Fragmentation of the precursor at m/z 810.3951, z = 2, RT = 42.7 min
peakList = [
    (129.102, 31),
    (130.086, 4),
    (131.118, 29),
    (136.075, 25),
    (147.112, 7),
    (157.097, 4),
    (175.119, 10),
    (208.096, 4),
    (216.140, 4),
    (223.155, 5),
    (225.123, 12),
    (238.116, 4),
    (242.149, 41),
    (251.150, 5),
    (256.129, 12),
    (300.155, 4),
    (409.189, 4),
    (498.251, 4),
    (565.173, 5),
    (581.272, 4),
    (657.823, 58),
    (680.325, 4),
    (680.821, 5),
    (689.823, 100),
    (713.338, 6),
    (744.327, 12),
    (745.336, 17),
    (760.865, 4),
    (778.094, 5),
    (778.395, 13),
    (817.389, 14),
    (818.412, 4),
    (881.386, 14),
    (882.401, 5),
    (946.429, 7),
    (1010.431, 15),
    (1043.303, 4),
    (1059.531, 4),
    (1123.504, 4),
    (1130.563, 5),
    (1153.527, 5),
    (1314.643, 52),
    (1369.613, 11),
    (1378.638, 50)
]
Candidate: LQPSALEHYATSM[Oxidation]R, 99%
Elemental formula: C69H110N20O23S | Calculated mass: 1618.7773 Da | Precursor mass error: -1.0 ppm | Intensity explained: 76% | Bonds covered: 8 of 13 | Protein: Uncharacterized protein (100118565, A0A7M6UW47) | Taxon: Nasonia vitripennis
What each peak is: immonium Y at 136.075 | y1+ at 175.119 | b2-NH3+ at 225.123 | internal-PSA-H2O at 238.116 | b2+ at 242.149 | internal-PSA at 256.129 | y3+ at 409.189 | internal-PSALE at 498.251 | y5+ at 581.272 | y12-CH4SO++ at 657.823 | y12-H2O++ at 680.821 | y12++ at 689.823 | y6+ at 744.327 | y13-NH3++ at 745.336 | precursor-CH4SO++ at 778.395 | y7-CH4SO+ at 817.389 | y7+ at 881.386 | y8-CH4SO+ at 946.429 | y8+ at 1010.431 | y9+ at 1123.504 | y10-CH4SO+ at 1130.563 | y12-CH4SO+ at 1314.643 | y12+ at 1378.638

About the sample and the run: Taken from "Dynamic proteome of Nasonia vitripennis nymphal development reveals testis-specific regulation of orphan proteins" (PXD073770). Organism: Nasonia vitripennis. Enzyme: trypsin. Data acquired on Q Exactive HF.